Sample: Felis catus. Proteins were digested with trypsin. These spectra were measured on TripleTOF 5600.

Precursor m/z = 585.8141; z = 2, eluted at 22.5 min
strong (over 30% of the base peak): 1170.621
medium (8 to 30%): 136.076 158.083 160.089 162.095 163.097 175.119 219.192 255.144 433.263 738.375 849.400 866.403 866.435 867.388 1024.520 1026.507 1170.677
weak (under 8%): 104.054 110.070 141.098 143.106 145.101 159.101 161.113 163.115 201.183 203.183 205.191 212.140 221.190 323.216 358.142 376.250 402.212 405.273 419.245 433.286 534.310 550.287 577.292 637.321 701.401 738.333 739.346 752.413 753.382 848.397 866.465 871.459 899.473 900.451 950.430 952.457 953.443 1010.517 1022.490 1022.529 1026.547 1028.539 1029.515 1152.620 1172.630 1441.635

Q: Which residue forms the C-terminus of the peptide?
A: That is arginine (R).

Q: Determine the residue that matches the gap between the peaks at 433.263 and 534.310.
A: The step is 101.047; threonine (T) has residue mass 101.048 and matches it.

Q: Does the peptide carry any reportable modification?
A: Yes, this peptide carries an iTRAQ 8-plex tag on the N-terminus.

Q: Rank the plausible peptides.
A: (itraq8)-QTSMFPR
Posterior probability: 0.99
Competing matches: none close

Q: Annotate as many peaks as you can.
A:
mz,ion
175.119,y1 +R
419.245,y3 +FP
550.287,y4 +M
637.321,y5 +S
738.375,y6 +T
433.263,b1 +(itraq8)-Q
534.310,b2 +T
752.413,b4 +SM
899.473,b5 +F
255.144,y2-17
402.212,y3-17
405.273,a1
577.292,parent-17(2+)
104.054,immonium M